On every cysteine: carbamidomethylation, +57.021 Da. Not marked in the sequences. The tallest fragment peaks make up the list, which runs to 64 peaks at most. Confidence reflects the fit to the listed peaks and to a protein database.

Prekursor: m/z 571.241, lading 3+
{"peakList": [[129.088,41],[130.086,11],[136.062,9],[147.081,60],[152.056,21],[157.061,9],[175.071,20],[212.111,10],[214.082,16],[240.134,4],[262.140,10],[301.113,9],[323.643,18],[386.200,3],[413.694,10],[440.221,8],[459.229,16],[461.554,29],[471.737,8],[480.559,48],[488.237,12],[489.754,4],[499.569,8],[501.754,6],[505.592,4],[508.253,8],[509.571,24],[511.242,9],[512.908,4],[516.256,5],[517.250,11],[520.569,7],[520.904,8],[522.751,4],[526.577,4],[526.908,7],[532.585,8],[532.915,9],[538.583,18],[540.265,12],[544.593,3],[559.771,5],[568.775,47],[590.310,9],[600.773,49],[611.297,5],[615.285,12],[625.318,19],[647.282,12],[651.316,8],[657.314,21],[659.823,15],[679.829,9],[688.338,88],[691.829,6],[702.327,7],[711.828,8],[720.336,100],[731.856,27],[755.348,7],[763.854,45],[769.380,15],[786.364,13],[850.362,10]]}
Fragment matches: 262.140 = y2, 850.362 = y7, 600.773 = y10^2, 657.314 = y11^2, 175.071 = b2, 130.086 = y1-NH3, 786.364 = y7-CH4SO, 568.775 = y10-CH4SO^2, 625.318 = y11-CH4SO^2, 691.829 = y12-H3PO4^2, 720.336 = y13-H3PO4^2, 763.854 = y14-H3PO4^2, 157.061 = b2-H2O, 214.082 = b3-H2O, 301.113 = b4-H3PO4, 538.583 = prec-H3PO4^3
Likeliest peptide: SSGS(+79.97)LGHRPSQEM(+15.99)DK, very strong
Mods: phosphorylation on S4 and oxidation on M13
Chemical formula: C64H107N22O29PS
Bond coverage: 5 of 14
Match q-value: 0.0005

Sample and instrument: The origin of the sample is Homo sapiens. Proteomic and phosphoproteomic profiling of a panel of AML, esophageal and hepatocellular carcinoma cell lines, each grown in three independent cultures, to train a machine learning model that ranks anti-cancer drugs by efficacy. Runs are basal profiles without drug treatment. Sample conditions: material: cancer cell line. Digestion enzyme: trypsin. Measurements were performed with Q Exactive Plus as the instrument.